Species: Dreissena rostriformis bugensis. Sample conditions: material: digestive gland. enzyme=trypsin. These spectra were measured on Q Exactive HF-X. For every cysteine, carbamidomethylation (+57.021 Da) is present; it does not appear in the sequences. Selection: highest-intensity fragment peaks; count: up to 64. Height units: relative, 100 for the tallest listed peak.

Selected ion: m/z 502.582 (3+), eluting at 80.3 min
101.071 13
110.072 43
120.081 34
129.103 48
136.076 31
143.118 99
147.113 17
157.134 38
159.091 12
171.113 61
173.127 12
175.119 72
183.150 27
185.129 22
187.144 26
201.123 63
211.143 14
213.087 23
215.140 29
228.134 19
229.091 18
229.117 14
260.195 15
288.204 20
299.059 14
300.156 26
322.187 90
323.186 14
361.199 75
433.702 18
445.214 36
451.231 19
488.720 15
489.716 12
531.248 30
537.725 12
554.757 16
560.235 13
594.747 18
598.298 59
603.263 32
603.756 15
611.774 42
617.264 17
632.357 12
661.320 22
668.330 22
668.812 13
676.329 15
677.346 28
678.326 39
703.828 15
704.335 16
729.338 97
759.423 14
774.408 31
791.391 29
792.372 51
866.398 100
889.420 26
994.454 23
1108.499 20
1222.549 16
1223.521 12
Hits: {"VAINNQHMFEFR": "99%"}
Theoretical neutral mass: 1504.7245 Da; Matched intensity: 49%; Cleavages seen: 10 of 11; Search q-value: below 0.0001; Protein: Galectin (DPMN_096048, A0A9D4L801); Position in protein: 280-291
Annotation: 175.119: y1, 322.187: y2, 451.231: y3, 598.298: y4, 729.338: y5, 866.398: y6, 433.702: y6^2, 994.454: y7, 1108.499: y8, 554.757: y8^2, 1222.549: y9, 611.774: y9^2, 171.113: b2, 603.263: y9-17^2, 143.118: a2, 157.134: AI-28 internal, 185.129: AI internal, 228.134: IN internal, 229.091: NN internal, 101.071: imm(Q), 110.072: imm(H), 120.081: imm(F)